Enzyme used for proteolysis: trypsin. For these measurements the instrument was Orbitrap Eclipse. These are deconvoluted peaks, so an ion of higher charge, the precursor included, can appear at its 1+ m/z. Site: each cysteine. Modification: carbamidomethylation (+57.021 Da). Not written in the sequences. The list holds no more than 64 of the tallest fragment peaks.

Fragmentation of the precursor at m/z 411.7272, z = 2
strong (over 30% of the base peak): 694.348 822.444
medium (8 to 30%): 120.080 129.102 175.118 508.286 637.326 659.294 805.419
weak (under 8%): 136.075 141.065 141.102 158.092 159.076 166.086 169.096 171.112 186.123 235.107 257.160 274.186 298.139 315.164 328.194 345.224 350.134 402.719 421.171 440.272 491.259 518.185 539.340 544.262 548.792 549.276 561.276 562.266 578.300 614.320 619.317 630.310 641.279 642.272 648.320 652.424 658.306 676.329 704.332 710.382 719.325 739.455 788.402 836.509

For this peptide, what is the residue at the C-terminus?
That is arginine (R).

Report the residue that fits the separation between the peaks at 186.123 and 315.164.
Subtraction gives 129.041, which matches the residue mass of glutamate (E) (129.043).

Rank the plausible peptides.
KGEYAVR
Est. probability: 99%

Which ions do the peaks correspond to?
175.118 -> y1, 274.186 -> y2, 345.224 -> y3, 508.286 -> y4, 637.326 -> y5, 694.348 -> y6, 186.123 -> b2, 315.164 -> b3, 158.092 -> y1-NH3, 257.160 -> y2-NH3, 328.194 -> y3-NH3, 491.259 -> y4-NH3, 619.317 -> y5-H2O, 169.096 -> b2-NH3, 298.139 -> b3-NH3, 402.719 -> parent-H2O²⁺, 822.444 -> parent, 171.112 -> internal AV, 235.107 -> internal YA, 350.134 -> internal GEY, 421.171 -> internal GEYA, 136.075 -> Y immonium

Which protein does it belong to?
ATP-dependent RNA helicase DDX1 (DDX1, Q92499), residues 493 to 499.

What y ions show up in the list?
y1, y2, y3, y4, y5 and y6.

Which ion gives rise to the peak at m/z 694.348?
m/z 694.348 = y6; the last 6 residues (GEYAVR), charge 1+.

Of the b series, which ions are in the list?
b2 and b3.